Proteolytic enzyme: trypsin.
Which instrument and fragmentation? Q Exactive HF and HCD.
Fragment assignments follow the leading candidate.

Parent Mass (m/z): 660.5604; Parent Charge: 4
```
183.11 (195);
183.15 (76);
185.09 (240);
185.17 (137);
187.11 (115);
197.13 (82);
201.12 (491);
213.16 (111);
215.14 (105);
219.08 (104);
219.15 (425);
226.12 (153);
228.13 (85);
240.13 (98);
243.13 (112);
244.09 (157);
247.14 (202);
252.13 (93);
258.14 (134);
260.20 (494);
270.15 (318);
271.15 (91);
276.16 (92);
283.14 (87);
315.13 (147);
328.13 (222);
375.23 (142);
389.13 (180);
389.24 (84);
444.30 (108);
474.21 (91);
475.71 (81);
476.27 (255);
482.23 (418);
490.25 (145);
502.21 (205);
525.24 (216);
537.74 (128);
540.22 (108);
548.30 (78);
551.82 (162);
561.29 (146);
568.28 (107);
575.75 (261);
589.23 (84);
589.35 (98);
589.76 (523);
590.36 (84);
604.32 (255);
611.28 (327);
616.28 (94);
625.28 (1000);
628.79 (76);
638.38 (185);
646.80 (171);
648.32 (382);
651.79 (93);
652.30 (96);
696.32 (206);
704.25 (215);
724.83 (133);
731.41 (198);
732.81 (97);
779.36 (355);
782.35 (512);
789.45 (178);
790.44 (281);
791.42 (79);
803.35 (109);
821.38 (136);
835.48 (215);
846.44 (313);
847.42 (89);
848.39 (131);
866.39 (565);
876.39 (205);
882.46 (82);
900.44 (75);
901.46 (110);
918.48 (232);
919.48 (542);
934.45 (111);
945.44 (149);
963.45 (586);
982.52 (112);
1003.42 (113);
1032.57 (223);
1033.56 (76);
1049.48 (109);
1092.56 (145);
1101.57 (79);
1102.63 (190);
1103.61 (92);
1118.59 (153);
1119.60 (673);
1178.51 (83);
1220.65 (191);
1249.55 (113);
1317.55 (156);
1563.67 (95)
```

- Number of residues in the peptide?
  25 amino acid residues.

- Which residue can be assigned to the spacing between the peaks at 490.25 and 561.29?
  The observed gap, 71.04, agrees with the residue mass of alanine (A), 71.04.

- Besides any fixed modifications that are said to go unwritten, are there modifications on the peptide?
  No, none to report.

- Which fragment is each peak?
  - 219.15: a2
- 244.09: internal AGD
- 247.14: b2
- 260.20: y2
- 315.13: internal AAGD
- 375.23: y3
- 389.13: internal SADD
- 482.23: y9++
- 490.25: y4
- 525.24: b9++
- 561.29: y5
- 589.23: internal PSMSAD
- 589.76: b10++
- 616.28: b11-H2O++
- 625.28: b11++
- 648.32: y6
- 652.30: b12-NH3++
- 696.32: b13++
- 724.83: b14++
- 779.36: y7
- 782.35: b15++
- 803.35: b7-H2O
- 848.39: y8-H2O
- 866.39: y8
- 934.45: b8
- 945.44: y9-H2O
- 963.45: y9
- 1049.48: b9
- 1249.55: b11
- 1563.67: b15

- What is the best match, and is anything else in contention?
  VFGDQHHLDEAAAGDIPSMSADDLK (firm, 99%)

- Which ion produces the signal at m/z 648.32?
  That's y6 at m/z 648.32, in other words the last 6 residues (SADDLK), charge 1+.

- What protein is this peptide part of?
  Large ribosomal subunit protein uL1 (rpl-10a, Q9N4I4, Caenorhabditis elegans), residues 66 to 90; the same sequence is also encoded elsewhere (other genes: 2).

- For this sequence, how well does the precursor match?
  Using the theoretical m/z of 660.5565, one obtains an error of +5.9 ppm.